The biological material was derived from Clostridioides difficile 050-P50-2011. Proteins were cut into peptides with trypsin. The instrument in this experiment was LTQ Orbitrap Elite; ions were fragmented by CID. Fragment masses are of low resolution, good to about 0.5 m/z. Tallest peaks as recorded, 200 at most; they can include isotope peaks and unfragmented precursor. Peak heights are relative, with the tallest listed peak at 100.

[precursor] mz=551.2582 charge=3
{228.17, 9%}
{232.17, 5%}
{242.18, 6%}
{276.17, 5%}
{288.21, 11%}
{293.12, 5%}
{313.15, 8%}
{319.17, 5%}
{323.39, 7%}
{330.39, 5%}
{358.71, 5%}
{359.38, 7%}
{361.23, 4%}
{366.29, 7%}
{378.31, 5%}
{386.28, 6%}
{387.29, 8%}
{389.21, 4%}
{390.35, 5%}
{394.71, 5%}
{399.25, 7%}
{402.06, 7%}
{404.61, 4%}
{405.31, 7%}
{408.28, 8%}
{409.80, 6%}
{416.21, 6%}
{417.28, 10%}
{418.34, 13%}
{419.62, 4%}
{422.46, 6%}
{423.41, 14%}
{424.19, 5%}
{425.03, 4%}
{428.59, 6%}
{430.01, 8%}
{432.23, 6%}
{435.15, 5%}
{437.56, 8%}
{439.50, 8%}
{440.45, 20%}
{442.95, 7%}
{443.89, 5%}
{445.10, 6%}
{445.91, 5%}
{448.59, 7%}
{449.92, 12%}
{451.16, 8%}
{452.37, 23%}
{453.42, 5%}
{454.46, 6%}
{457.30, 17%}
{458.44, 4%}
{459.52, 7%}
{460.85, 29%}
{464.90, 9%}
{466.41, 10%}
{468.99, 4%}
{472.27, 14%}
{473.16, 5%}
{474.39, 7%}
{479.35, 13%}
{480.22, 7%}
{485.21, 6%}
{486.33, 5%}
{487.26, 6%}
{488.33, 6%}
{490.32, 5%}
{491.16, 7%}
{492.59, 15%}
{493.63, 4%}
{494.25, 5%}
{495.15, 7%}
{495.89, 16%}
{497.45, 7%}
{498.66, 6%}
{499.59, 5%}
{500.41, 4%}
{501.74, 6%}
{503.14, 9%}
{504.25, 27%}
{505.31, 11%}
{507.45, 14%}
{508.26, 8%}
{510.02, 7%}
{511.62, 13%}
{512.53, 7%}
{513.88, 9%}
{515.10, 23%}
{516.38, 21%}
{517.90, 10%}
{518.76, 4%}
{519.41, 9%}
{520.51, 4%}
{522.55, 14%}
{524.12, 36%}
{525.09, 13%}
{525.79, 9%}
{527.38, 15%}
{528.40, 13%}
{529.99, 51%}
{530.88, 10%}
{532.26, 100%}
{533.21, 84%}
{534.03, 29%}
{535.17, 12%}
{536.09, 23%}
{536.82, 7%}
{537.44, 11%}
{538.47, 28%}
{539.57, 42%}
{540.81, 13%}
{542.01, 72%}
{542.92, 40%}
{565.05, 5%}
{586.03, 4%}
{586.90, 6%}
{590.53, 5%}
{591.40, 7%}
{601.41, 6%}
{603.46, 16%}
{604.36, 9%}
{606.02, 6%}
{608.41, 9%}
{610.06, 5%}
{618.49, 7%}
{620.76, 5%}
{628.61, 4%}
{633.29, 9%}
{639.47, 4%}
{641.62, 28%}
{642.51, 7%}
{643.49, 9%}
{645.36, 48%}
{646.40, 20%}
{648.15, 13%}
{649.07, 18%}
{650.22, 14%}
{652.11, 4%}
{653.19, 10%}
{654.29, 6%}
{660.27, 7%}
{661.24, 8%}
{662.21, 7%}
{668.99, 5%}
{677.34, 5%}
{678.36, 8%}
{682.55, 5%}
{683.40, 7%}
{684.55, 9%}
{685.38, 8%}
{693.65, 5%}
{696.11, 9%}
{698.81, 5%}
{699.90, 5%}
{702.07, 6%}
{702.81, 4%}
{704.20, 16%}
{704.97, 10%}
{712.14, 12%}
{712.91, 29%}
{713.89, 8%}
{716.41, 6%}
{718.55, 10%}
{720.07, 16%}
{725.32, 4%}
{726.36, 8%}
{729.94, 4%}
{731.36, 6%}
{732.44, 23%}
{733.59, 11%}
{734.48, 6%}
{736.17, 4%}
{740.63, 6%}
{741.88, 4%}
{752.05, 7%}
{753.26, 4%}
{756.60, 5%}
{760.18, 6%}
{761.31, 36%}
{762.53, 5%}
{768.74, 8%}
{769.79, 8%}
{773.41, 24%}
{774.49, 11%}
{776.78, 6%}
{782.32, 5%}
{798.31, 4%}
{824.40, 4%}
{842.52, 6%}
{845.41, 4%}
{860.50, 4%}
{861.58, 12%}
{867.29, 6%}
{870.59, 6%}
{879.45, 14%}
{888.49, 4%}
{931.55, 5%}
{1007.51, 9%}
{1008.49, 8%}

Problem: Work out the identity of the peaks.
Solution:
  288.21 y2+
  417.28 y3+
  532.26 y4+
  645.36 y5+
  773.41 y6+
  460.85 y7++
  712.91 y11++
  228.17 b2+
  472.27 b4+
  732.44 b6+
  879.45 b7+
  440.45 b7++
  1007.51 b8+
  504.25 b8++
  473.16 b4+ 13C
  646.40 y5+ 13C
  733.59 b6+ 13C
  774.49 y6+ 13C

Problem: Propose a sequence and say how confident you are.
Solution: VKDEMEM(ox)QLDELR
Reliability: 98%

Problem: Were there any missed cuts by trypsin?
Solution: 1, after K2.

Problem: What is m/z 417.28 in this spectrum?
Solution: Identity of m/z 417.28: y3+ - the last 3 residues (ELR), charge 1+.